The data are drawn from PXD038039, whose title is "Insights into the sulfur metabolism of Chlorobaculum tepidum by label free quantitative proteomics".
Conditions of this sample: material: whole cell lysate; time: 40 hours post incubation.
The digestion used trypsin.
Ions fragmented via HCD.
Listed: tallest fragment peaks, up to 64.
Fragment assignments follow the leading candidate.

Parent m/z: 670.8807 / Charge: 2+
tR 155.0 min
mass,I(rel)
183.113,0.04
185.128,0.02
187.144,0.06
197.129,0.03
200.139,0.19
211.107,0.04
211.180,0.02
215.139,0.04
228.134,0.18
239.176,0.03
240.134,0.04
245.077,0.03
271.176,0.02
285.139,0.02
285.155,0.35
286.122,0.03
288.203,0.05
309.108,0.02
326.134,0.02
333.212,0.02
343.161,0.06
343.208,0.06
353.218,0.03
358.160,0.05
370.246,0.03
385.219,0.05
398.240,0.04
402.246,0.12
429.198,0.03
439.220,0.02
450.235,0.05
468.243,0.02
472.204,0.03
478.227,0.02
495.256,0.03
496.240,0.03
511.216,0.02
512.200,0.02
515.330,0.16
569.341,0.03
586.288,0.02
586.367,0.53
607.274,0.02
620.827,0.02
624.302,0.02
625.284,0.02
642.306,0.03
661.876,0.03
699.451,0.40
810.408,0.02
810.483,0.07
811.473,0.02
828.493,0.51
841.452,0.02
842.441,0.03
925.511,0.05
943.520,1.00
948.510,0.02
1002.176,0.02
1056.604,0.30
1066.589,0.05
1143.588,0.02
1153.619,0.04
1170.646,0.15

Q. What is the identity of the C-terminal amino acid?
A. Arginine, symbol R.

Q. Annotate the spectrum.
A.
943.52  y8
586.37  y5
828.49  y7
699.45  y6
285.16  b3
1056.60  y9
200.14  int LN-CO
228.13  int LN
515.33  y4
1170.65  y10
402.25  y3
810.48  y7-H2O
343.16  int NLD
925.51  y8-H2O
358.16  int LDE
288.20  y2
385.22  y3-NH3
1153.62  y10-NH3
398.24  b4
370.25  a4
569.34  y5-NH3
472.20  int NLDE
429.20  int DEIA
245.08  int DE
642.31  b6
496.24  b5-NH3
495.26  b5-H2O
661.88  precursor-H2O++
625.28  b6-NH3
811.47  y7-NH3
624.30  b6-H2O
185.13  int IA
271.18  y2-NH3

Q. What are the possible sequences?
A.
1. GLNLDEIALNLR | 99%